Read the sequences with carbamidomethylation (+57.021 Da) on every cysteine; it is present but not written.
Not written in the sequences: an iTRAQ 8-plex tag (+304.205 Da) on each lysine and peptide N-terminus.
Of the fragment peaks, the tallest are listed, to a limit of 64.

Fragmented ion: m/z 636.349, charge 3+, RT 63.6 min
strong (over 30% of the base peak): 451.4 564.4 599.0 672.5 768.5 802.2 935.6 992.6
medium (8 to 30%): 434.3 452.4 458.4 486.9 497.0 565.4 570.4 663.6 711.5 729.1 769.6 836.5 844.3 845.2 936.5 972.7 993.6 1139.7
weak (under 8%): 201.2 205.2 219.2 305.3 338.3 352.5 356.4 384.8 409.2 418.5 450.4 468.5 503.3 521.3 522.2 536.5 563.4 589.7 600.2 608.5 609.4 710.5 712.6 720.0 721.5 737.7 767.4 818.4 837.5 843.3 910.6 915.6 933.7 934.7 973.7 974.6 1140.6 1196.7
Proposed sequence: ESISDVGFGM(ox)LK [very strong, 99%]
PTMs: oxidation on M10
Theoretical neutral mass: 1906.0331 Da
Backbone bonds with an ion: 10 of 11
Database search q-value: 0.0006
Protein match: Alkyldihydroxyacetonephosphate synthase, peroxisomal (Agps, Q9EQR2)
Residues: 615-626
Measured neutral mass: 1906.025 Da
Labelled peaks: y3++ at 356.4, y4++ at 384.8, b1+ at 434.3, y1+ at 451.4, y1+ iso1 at 452.4, y5++ at 458.4, b6++ at 468.5, y6++ at 486.9, b7++ at 497.0, b2-H2O+ at 503.3, b2+ at 521.3, y7++ at 536.5, y2+ at 564.4, y2+ iso1 at 565.4, b8++ at 570.4, b9++ at 599.0, b10-H2O++ at 663.6, b10++ at 672.5, y3+ at 711.5, y3+ iso1 at 712.6, b11-H2O++ at 720.0, b4+ at 721.5, b11++ at 729.1, y4+ at 768.5, y4+ iso1 at 769.6, b5-H2O+ at 818.4, b5+ at 836.5, b5+ iso1 at 837.5, y5+ at 915.6, b6+ at 935.6, b6+ iso1 at 936.5, y6+ at 972.7, y6+ iso1 at 973.7, b7+ at 992.6, b7+ iso1 at 993.6, b8+ at 1139.7, b8+ iso1 at 1140.6, b9+ at 1196.7

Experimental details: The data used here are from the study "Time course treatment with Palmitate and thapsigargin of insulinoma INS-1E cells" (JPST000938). The specimen is from Rattus rattus. The sample: material: INS-1E insulinoma cells; strain: INS-1E. The proteins had been digested by trypsin. Which instrument and fragmentation? LTQ Orbitrap Velos and CID. Low-resolution MS/MS; allow 0.5 m/z on fragment masses.